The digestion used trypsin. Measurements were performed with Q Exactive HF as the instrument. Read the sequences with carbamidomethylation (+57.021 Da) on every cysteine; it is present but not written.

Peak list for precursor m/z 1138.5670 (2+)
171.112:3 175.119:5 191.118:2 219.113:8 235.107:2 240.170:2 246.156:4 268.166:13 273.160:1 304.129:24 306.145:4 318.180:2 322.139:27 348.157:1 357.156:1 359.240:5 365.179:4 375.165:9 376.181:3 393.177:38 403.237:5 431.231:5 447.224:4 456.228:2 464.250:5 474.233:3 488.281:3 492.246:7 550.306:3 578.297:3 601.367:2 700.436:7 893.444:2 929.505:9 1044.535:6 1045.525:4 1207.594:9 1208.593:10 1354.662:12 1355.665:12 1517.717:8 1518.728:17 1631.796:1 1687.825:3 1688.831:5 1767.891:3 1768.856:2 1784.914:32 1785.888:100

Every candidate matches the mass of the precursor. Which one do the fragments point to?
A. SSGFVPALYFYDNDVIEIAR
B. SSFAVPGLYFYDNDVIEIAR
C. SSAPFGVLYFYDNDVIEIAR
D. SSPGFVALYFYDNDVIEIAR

Best fit: B

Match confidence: very high, 99%
Fragment ions:
b4+ 393.18
b3+ 322.14
b3-H2O+ 304.13
internal AVP 268.17
y11+ M+1 1355.67
y11+ 1354.66
y10+ M+1 1208.59
b4-H2O+ 375.17
y8+ 929.51
y10+ 1207.59
internal FA 219.11
y12+ 1517.72
y6+ 700.44
b5+ 492.25
y9+ 1044.54
y14+ M+1 1688.83
y1+ 175.12
internal PGLY 431.23
a5+ 464.25
y3+ 359.24
y2+ 246.16
internal SFA 306.15
a4+ 365.18
b5-H2O+ 474.23
internal PGLYF 578.30
y4+ 488.28
y14+ 1687.83
internal AV 171.11
internal FAV 318.18
internal SF 235.11
internal FA-CO 191.12
y5+ 601.37